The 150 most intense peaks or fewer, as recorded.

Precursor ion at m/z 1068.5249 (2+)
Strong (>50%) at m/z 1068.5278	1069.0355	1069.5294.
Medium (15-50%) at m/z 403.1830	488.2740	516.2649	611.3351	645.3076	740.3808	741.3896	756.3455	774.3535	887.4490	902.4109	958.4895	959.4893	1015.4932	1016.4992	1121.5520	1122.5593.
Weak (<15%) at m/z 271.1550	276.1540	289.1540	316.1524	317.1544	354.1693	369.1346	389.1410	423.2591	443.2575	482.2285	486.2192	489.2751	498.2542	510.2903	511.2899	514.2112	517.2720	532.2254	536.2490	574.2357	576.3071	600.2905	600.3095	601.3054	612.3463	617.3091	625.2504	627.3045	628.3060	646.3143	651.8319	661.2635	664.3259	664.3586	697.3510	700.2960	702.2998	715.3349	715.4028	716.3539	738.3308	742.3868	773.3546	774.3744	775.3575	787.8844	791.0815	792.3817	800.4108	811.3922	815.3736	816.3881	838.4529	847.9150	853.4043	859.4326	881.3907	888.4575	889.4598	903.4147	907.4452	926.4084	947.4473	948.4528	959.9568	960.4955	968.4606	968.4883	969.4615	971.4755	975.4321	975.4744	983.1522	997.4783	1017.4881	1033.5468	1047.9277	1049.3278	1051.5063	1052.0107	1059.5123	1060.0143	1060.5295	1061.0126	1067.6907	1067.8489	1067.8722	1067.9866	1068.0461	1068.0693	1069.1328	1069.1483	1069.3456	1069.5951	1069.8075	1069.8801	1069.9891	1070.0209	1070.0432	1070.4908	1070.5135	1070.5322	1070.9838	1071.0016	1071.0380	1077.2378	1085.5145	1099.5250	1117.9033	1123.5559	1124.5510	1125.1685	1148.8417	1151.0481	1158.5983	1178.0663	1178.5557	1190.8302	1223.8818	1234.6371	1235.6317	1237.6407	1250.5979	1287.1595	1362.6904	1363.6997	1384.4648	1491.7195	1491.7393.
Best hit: SLSDIEEQIYAFETSYLK (prob. 0.99)
Molecular formula: C97H146N20O34
Intensity explained: 62%
Residues the ladder does not order: S1-L2, S3-D4, Y16-K18
Annotated peaks:
- int(LSD), 316.1524
- int(LSD) isotope, 317.1544
- b4+, 403.1830
- y3+, 423.2591
- a5+, 488.2740
- a5+ isotope, 489.2751
- b5-H2O+, 498.2542
- y4+, 510.2903
- y4+ isotope, 511.2899
- b5+, 516.2649
- b5+ isotope, 517.2720
- y5+, 611.3351
- a6+, 617.3091
- b6-H2O+, 627.3045
- b6+, 645.3076
- b6+ isotope, 646.3143
- y6+, 740.3808
- y6+ isotope, 741.3896
- y6+ 2nd isotope, 742.3868
- b7-H2O+, 756.3455
- b7+, 774.3535
- b7+ isotope, 775.3575
- y7+, 887.4490
- y7+ isotope, 888.4575
- y7+ 2nd isotope, 889.4598
- b8+, 902.4109
- b8+ isotope, 903.4147
- y8+, 958.4895
- y8+ isotope, 959.4893
- y16-NH3++, 959.9568
- y8+ 2nd isotope, 960.4955
- y16++, 968.4606
- b9-H2O+, 997.4783
- b9+, 1015.4932
- b9+ isotope, 1016.4992
- precursor-H2O++, 1059.5123
- precursor-NH3++, 1060.0143
- precursor++, 1068.5278
- precursor++ isotope, 1069.0355
- y9+, 1121.5520
- y9+ isotope, 1122.5593
- y9+ 2nd isotope, 1123.5559
- y9+ 3rd isotope, 1124.5510
- b10+, 1178.5557
- y10+, 1234.6371
- y10+ isotope, 1235.6317
- y11+, 1362.6904
- y11+ isotope, 1363.6997
- y12+, 1491.7393

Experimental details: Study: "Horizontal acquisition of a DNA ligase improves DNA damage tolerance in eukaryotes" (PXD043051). The biological material was derived from Adineta vaga. Proteins were subjected to digestion with trypsin. For these measurements the instrument was timsTOF Pro.